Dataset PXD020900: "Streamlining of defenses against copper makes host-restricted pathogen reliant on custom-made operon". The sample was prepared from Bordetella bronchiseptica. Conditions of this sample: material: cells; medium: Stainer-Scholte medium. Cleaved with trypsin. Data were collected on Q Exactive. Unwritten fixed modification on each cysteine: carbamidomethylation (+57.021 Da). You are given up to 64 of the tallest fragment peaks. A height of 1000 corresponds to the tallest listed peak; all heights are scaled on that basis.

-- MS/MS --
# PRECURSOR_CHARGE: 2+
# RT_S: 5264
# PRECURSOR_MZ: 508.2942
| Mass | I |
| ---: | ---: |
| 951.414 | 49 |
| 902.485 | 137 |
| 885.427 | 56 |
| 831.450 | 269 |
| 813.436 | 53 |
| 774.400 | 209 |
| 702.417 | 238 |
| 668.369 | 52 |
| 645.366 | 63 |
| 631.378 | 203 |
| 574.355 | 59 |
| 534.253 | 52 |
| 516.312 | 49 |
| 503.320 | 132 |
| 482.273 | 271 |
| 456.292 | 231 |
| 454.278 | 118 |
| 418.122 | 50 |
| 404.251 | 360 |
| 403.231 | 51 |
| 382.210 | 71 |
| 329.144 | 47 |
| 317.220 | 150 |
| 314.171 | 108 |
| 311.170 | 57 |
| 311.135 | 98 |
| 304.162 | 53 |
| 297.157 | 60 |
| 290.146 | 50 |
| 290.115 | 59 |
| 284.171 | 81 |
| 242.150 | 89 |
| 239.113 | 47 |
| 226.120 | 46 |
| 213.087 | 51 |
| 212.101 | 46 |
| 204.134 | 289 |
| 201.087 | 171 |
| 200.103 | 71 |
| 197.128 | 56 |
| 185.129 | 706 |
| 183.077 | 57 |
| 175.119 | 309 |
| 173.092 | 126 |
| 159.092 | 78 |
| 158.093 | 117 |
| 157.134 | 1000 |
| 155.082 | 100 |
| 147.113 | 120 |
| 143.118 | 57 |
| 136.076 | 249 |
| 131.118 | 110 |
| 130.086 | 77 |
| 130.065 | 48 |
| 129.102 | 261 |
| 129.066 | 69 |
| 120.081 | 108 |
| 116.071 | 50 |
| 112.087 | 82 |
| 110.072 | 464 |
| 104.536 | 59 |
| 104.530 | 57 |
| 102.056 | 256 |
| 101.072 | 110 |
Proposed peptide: LAEAGAVSLGK [0.99]
Elemental formula: C44H78N12O15
Calculated monoisotopic mass: 1014.5710 Da
Error: +2.8 ppm
Intensity explained: 56%
Species: Bordetella bronchiseptica
Order taken from the database: none
What each peak is:
a2 157.134
b2 185.129
y4 404.251
y2 204.134
y9 831.450
y1-H2O 129.102
imm E 102.056
y8 702.417
y7 631.378
AE internal 201.087
y3 317.220
y10 902.485
y5 503.320
AE-CO internal 173.092
y1 147.113
AG-CO internal 101.072
b3 314.171
y1-NH3 130.086
AGA internal 200.103
AG internal 129.066
y6 574.355
AE-H2O internal 183.077
y9-H2O 813.436
AEAG internal 329.144